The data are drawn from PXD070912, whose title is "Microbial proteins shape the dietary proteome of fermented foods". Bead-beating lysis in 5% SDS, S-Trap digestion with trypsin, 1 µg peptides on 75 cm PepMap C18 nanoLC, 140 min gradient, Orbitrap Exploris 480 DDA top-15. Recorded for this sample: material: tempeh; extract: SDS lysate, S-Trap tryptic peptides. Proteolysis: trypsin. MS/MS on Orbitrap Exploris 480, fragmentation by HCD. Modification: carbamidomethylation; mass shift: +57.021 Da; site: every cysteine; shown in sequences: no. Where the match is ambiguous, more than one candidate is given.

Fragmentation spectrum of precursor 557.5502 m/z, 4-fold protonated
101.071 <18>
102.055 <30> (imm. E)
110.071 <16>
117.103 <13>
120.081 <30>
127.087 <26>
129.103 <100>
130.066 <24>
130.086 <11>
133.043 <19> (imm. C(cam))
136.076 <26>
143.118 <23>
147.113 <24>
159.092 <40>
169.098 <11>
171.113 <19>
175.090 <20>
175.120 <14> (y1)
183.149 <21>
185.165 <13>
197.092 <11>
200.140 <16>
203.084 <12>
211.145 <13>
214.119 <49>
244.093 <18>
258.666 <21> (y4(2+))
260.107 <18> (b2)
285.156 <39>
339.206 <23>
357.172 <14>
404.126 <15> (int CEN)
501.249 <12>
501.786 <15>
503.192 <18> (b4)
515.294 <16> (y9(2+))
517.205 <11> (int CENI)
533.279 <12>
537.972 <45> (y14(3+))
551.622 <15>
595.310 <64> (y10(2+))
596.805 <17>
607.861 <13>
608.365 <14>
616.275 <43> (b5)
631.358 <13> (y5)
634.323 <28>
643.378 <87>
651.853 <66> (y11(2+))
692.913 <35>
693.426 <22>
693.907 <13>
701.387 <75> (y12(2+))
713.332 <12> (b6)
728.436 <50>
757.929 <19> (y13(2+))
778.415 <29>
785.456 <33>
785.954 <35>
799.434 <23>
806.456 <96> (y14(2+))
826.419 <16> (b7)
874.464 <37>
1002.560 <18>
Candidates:
- VCENIPIVLCGNKVDVKNR, very strong, 99%
Formula: C94H163N29O29S2; Calculated mass: 2226.1613 Da; Share of listed intensity explained: 35%; Bonds covered: 11 of 18